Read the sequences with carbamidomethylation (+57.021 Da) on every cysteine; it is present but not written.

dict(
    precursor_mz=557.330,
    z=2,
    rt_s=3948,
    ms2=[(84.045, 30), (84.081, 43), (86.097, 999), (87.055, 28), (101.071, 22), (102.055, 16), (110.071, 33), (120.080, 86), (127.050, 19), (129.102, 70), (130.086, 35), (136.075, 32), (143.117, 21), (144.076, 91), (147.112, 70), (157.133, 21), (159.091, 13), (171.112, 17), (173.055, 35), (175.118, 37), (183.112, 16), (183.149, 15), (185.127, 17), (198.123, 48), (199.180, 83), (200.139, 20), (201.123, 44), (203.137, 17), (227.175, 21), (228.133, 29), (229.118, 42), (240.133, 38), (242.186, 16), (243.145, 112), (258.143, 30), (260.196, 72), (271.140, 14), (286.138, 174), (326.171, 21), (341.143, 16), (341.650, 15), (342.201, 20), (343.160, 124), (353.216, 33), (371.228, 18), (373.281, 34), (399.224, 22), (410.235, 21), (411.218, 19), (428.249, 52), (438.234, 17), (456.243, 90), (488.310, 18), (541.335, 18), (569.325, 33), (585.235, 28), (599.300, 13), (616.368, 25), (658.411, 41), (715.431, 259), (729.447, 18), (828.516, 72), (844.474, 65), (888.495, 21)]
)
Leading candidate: GDLIGGLDLLK
Match confidence: weak, 50%
Not ruled out: GDLIGGLDILK - weak, 50%
Measured neutral mass: 1112.645 Da
Fragment annotation (top candidate): 147.112 (y1), 260.196 (y2), 373.281 (y3), 488.310 (y4), 658.411 (y6), 715.431 (y7), 828.516 (y8), 173.055 (b2), 286.138 (b3), 399.224 (b4), 456.243 (b5), 129.102 (y1-H2O), 130.086 (y1-NH3), 242.186 (y2-H2O), 438.234 (b5-H2O), 258.143 (a3), 371.228 (a4), 428.249 (a5), 143.117 (IG-CO internal), 171.112 (IG internal), 199.180 (LI-CO internal), 201.123 (DL-CO internal), 227.175 (LI internal), 228.133 (IGG internal), 229.118 (DL internal), 342.201 (DLI internal), 343.160 (GGLD internal), 84.081 (immonium K-NH3), 86.097 (immonium L/I)

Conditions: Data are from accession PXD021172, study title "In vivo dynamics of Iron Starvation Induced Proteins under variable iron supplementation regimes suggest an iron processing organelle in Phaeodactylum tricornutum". This sample is of Phaeodactylum tricornutum origin. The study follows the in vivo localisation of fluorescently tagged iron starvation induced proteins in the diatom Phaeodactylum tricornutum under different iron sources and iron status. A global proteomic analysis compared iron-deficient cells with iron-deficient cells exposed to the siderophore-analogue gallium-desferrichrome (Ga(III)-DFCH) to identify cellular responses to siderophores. Conditions of this sample: material: cells. Cleavage enzyme: trypsin. MS/MS acquired on Q Exactive Plus.